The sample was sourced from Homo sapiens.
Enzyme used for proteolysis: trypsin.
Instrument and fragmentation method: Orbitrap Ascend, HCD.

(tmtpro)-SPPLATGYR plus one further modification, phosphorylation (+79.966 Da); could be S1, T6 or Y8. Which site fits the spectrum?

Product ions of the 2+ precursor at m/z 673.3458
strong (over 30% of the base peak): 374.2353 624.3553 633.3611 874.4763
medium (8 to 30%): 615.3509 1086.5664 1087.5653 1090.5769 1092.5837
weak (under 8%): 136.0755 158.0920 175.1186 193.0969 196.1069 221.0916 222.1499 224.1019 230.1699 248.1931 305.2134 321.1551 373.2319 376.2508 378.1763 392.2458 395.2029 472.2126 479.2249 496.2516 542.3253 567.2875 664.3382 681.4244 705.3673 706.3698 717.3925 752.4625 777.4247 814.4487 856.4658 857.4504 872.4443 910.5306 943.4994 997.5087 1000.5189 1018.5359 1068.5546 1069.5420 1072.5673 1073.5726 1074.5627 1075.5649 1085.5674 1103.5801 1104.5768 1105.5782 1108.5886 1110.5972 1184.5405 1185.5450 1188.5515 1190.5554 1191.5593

The modification is placed on S1, which gives (tmtpro)-S(ph)PPLATGYR. When tested against y4 at 496.2516, y7 at 777.4247 and y8 at 874.4763, the placement at S1 holds and the placement at T6 does not. S1, not Y8, is consistent with y4 at 496.2516, y7 at 777.4247 and y8 at 874.4763.

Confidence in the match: firm, 99%
Marked peaks: 175.12 -> y1, 395.20 -> y3, 496.25 -> y4, 567.29 -> y5, 777.42 -> y7, 874.48 -> y8, 472.21 -> b1, 158.09 -> y1-17, 321.16 -> y2-17, 378.18 -> y3-17, 479.22 -> y4-17, 856.47 -> y8-18, 857.45 -> y8-17, 681.42 -> b4-98, 752.46 -> b5-98, 910.53 -> b7-98, 624.36 -> parent-98^2, 664.34 -> parent-18^2, 193.10 -> int(GY-28), 221.09 -> int(GY), 136.08 -> immonium Y, 305.21 -> cleaved tag